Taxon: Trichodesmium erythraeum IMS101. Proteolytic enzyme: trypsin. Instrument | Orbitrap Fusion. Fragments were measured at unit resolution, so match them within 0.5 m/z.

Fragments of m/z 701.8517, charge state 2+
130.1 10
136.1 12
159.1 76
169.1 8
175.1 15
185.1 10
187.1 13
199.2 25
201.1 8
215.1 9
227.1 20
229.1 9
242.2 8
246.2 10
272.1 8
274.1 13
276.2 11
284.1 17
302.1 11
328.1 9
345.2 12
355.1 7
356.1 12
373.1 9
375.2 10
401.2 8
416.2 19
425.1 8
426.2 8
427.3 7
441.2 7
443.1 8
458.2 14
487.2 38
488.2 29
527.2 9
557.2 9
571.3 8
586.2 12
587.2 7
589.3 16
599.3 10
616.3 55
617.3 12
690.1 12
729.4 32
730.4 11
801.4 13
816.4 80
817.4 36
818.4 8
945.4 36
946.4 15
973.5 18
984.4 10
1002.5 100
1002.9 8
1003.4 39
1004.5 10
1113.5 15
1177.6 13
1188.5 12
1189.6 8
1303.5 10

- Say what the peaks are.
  [(175.1, "y1"), (246.2, "y2"), (345.2, "y3"), (416.2, "y4"), (487.2, "y5"), (616.3, "y6"), (729.4, "y7"), (816.4, "y8"), (945.4, "y9"), (1002.5, "y10"), (1188.5, "y11"), (1303.5, "y12"), (215.1, "b2"), (401.2, "b3"), (458.2, "b4"), (587.2, "b5"), (229.1, "y2-NH3"), (328.1, "y3-NH3"), (599.3, "y6-NH3"), (984.4, "y10-H2O"), (441.2, "b4-NH3"), (187.1, "a2"), (373.1, "a3"), (159.1, "W immonium"), (617.3, "y6 M+1"), (730.4, "y7 M+1"), (817.4, "y8 M+1"), (946.4, "y9 M+1"), (1189.6, "y11 M+1")]

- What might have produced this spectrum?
  VDWGESLEAAVAR, probability 0.99

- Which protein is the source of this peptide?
  NUDIX hydrolase (Tery_1319, Q116D2), residues 45 to 57.

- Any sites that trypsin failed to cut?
  Missed cleavages: none.

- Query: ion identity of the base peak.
  The peak at m/z 1002.5 is y10: the last 10 residues (GESLEAAVAR), charge 1+.